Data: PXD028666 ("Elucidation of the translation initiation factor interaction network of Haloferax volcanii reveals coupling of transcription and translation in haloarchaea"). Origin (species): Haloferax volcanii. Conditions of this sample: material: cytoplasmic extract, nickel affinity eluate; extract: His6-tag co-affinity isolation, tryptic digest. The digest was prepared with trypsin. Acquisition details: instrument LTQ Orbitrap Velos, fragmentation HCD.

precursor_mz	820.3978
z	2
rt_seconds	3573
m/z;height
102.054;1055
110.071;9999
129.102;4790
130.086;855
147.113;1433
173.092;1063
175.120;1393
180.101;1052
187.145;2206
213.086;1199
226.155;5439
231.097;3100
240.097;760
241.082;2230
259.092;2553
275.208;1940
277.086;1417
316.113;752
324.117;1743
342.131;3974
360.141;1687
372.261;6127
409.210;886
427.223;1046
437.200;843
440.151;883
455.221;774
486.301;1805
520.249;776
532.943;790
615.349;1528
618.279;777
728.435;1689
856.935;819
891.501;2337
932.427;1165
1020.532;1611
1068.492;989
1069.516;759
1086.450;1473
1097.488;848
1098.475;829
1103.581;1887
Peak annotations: 147.113 (y1); 275.208 (y2); 372.261 (y3); 486.301 (y4); 615.349 (y5); 728.435 (y6); 891.501 (y7); 1020.532 (y8); 259.092 (b2); 360.141 (b3); 129.102 (y1-H2O); 130.086 (y1-NH3); 1103.581 (y9-CH4SO); 241.082 (b2-H2O); 342.131 (b3-H2O); 455.221 (b4-H2O); 102.054 (a1); 231.097 (a2); 226.155 (int(PK)); 277.086 (int(M(+15.99)E)); 440.151 (int(M(+15.99)EY))
Candidates, best first:
1) EETLM(+15.99)EYLENPKK [very high]
Elemental formula: C71H114N16O26S
Precursor mass error: -0.0 ppm